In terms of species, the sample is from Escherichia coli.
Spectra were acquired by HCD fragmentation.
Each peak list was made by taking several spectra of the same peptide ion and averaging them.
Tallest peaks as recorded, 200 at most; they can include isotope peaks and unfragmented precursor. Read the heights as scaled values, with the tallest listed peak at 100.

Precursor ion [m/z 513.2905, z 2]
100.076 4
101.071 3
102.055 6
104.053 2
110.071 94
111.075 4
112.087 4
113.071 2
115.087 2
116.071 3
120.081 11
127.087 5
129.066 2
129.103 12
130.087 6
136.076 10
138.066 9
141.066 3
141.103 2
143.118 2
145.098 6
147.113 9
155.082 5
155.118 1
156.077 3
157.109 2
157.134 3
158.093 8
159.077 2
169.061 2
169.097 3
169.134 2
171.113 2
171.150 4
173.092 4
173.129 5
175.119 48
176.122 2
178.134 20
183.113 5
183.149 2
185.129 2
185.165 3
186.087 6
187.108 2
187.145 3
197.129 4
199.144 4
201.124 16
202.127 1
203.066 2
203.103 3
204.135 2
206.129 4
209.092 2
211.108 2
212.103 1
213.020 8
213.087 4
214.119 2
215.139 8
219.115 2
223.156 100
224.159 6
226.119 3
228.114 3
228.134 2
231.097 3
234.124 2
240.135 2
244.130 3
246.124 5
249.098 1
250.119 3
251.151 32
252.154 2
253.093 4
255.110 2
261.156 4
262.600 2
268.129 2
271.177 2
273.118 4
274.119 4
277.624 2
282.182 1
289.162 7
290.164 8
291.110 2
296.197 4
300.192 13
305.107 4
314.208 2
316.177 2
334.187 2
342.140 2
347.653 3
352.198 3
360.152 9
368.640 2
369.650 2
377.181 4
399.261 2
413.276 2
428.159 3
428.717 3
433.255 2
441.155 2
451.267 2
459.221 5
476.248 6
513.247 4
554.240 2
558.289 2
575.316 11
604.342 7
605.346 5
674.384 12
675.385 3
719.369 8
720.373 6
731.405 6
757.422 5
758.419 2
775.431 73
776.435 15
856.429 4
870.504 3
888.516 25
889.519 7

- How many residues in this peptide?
  9 amino acid residues.

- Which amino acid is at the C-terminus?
  Arginine [R].

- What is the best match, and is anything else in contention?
    HITVVVSDR, probability 99%

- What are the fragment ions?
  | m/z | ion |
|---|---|
| 175.119 | y1 |
| 377.181 | y3 |
| 476.248 | y4 |
| 575.316 | y5 |
| 674.384 | y6 |
| 775.431 | y7 |
| 888.516 | y8 |
| 251.151 | b2 |
| 352.198 | b3 |
| 451.267 | b4 |
| 157.109 | y1-H2O |
| 158.093 | y1-NH3 |
| 273.118 | y2-NH3 |
| 360.152 | y3-NH3 |
| 459.221 | y4-NH3 |
| 558.289 | y5-NH3 |
| 757.422 | y7-H2O |
| 870.504 | y8-H2O |
| 334.187 | b3-H2O |
| 433.255 | b4-H2O |
| 223.156 | a2 |
| 169.097 | int VS-H2O |
| 171.150 | int VV-CO |
| 173.129 | int TV-CO |
| 183.113 | int TV-H2O |
| 187.108 | int VS |
| 187.145 | int IT-CO |
| 197.129 | int IT-H2O |
| 199.144 | int VV |
| 201.124 | int TV |
| 203.066 | int SD |
| 215.139 | int IT |
| 282.182 | int TVV-H2O |
| 296.197 | int ITV-H2O |
| 300.192 | int TVV |
| 314.208 | int ITV |
| 399.261 | int TVVV |
| 413.276 | int ITVV |
| 110.071 | immonium H |
| 112.087 | immonium R-NH3 |
| 111.075 | immonium H isotope |
| 176.122 | y1 isotope |
| 202.127 | int TV isotope |
| 224.159 | a2 isotope |
| 252.154 | b2 isotope |
| 675.385 | y6 isotope |
| 758.419 | y7-H2O isotope |
| 776.435 | y7 isotope |
| 889.519 | y8 isotope |